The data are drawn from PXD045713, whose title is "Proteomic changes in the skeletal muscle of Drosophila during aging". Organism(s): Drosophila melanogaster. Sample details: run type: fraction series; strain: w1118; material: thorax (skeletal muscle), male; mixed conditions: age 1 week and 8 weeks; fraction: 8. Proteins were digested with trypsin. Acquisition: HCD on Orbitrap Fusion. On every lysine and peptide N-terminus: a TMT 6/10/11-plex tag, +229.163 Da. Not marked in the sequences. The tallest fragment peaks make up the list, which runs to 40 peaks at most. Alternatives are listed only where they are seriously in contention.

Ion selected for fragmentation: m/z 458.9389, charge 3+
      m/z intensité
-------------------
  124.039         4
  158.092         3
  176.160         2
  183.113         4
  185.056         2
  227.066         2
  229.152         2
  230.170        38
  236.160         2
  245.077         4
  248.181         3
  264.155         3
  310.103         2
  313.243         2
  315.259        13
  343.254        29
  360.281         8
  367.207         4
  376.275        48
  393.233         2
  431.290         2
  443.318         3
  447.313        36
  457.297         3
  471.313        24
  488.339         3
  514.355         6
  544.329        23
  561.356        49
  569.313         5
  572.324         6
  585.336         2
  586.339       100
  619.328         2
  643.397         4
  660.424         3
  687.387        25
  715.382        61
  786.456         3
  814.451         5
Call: IQDEVNAK - 0.99
Mods: only the fixed ones; Theoretical neutral mass: 1373.7920 Da; Precursor error: +2.1 ppm; Bond coverage: 7 of 7; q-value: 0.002; Order not fixed by the main ion series: none
Peaks accounted for: 227.07 internal DE-H2O; 230.17 tag ion; 245.08 internal DE; 315.26 a1+; 343.25 b1+; 376.28 y1+; 443.32 a2+; 447.31 y2+; 471.31 b2+; 544.33 y3-NH3+; 561.36 y3+; 569.31 b3-NH3+; 586.34 b3+; 643.40 y4-NH3+; 660.42 y4+; 687.39 a4+; 715.38 b4+; 786.46 a5+; 814.45 b5+